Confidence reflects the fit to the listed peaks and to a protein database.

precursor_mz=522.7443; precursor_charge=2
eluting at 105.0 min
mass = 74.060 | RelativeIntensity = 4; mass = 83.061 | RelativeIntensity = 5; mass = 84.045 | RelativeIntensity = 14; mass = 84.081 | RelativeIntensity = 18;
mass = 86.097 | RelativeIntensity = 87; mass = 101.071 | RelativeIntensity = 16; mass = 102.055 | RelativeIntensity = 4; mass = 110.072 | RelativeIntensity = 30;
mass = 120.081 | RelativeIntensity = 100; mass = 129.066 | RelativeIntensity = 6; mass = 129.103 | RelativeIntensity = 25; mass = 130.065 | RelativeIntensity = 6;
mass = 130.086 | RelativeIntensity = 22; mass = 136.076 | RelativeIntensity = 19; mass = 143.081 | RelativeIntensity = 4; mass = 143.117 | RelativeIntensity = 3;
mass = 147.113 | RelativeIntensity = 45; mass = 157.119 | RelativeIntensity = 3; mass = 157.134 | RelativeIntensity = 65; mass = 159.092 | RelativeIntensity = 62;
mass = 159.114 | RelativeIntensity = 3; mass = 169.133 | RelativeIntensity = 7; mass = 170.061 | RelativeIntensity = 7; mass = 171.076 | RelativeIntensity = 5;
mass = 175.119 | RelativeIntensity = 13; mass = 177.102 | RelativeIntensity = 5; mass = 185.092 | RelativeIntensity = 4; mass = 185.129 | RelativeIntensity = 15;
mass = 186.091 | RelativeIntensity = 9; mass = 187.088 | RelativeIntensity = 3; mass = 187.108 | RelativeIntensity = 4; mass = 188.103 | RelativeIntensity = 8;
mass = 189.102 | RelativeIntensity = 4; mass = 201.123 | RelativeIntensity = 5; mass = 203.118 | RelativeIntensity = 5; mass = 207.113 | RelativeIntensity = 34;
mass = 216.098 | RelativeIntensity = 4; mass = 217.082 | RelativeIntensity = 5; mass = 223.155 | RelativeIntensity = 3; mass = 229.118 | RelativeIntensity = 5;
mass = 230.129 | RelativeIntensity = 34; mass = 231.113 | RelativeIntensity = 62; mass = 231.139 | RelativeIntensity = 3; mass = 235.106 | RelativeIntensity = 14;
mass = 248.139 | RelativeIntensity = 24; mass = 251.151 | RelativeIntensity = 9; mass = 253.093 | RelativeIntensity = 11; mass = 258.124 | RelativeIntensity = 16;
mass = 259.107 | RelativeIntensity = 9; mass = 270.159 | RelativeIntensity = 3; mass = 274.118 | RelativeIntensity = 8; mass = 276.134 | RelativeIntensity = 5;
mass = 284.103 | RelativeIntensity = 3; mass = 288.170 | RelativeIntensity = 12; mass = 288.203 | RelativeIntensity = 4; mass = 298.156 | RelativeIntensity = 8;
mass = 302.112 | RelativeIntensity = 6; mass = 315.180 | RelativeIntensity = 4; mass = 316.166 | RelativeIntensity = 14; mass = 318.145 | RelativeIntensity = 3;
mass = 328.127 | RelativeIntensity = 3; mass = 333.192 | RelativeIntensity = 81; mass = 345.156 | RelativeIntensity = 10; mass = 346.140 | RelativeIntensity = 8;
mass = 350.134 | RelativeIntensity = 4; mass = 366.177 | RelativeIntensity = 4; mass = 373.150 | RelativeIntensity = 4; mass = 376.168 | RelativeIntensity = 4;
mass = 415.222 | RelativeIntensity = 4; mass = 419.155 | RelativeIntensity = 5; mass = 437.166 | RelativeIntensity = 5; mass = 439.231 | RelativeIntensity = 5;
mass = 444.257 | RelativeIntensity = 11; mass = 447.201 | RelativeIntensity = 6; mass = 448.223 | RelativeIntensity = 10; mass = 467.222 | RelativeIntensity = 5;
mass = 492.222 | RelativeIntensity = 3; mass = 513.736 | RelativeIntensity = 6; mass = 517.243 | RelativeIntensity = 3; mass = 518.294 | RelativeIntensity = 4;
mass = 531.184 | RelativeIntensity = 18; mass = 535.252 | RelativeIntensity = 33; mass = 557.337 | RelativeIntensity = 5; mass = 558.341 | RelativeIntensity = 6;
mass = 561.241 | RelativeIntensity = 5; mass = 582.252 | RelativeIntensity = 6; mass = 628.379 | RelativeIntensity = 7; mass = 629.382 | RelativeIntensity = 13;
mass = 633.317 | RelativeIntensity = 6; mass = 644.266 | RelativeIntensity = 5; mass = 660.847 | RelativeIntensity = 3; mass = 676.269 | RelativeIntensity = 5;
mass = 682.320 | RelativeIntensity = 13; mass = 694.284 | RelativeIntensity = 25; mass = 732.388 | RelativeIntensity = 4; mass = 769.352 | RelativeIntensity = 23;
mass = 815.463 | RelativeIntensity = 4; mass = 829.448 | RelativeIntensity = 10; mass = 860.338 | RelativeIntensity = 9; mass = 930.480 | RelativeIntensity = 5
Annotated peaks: 147.113: y1, 333.192: y2, 448.223: y3, 535.252: y4, 682.320: y5, 769.352: y6, 276.134: b2, 129.103: y1-H2O, 130.086: y1-NH3, 315.180: y2-H2O, 316.166: y2-NH3, 517.243: y4-H2O, 258.124: b2-H2O, 259.107: b2-NH3, 345.156: b3-H2O, 346.140: b3-NH3, 492.222: b4-H2O, 694.284: b6-H2O, 101.071: a1, 248.139: a2, 513.736: parent-H2O^2, 207.113: internal FS-CO, 235.106: internal FS, 274.118: internal DW-CO, 302.112: internal DW, 350.134: internal FSD, 437.166: internal SFSD, 84.045: immonium Q-NH3, 84.081: immonium K-NH3, 120.081: immonium F, 159.092: immonium W
Candidates, best first: {"QFSFSDWK": "99%"}
PTMs: none | Precursor error: +2.7 ppm | Cleavages seen: 6 of 7 | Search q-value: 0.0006 | Protein match: Histidine phosphatase family protein (acp-6, Q9GUF2) | Protein positions: 368-375 | Measured neutral mass: 1043.474 Da

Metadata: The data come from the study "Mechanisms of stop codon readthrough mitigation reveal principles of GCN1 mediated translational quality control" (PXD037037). Species in the dataset: Caenorhabditis elegans and Homo sapiens. Cleavage enzyme: trypsin. Recorded with HCD fragmentation (instrument: Q Exactive HF).